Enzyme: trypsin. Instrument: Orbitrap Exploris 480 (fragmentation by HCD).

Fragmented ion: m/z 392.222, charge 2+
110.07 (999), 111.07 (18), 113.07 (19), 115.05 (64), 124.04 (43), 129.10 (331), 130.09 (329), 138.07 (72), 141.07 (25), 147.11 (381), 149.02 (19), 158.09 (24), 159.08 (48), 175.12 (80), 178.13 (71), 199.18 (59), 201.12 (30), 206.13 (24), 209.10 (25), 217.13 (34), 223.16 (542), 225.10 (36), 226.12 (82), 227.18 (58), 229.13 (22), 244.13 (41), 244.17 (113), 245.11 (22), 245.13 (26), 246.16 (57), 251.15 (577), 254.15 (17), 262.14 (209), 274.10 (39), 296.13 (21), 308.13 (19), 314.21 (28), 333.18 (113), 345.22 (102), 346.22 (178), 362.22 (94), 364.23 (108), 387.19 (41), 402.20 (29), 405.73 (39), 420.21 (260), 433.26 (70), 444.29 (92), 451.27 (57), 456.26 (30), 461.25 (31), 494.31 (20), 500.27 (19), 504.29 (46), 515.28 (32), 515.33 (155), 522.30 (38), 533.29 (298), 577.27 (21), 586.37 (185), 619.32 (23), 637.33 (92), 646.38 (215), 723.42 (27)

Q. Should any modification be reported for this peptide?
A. No reportable modification.

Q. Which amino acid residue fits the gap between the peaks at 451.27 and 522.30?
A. Delta = 71.03; match: alanine (A) (residue mass 71.04).

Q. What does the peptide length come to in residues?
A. Number of residues: 7.

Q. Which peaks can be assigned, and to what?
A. 110.07: Imm-H; 129.10: y1-H2O; 130.09: y1-NH3; 141.07: int. SA-H2O; 147.11: y1; 159.08: int. SA; 199.18: int. LI-CO; 201.12: int. IS; 217.13: b4-H2O(2+); 223.16: a2; 227.18: int. LI; 244.13: y2-H2O; 245.11: y2-NH3; 251.15: b2; 262.14: y2; 274.10: int. SAD; 314.21: int. LIS; 333.18: y3; 346.22: b3-H2O; 364.23: b3; 387.19: int. ISAD; 402.20: y4-H2O; 420.21: y4; 433.26: b4-H2O; 451.27: b4; 494.31: a5; 504.29: b5-H2O; 515.28: y5-H2O; 522.30: b5; 533.29: y5; 619.32: b6-H2O; 637.33: b6; 646.38: y6

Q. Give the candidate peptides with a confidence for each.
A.
1. HLISADK, near certain, 99%
Another precursor seems to contribute: GGM(ox)TSHAAVVAR/3 at m/z 391.53, with 115.05: b2; 175.12: y1; 246.16: y2; 345.22: y3; 444.29: y4; 515.33: y5; 586.37: y6; 723.42: y7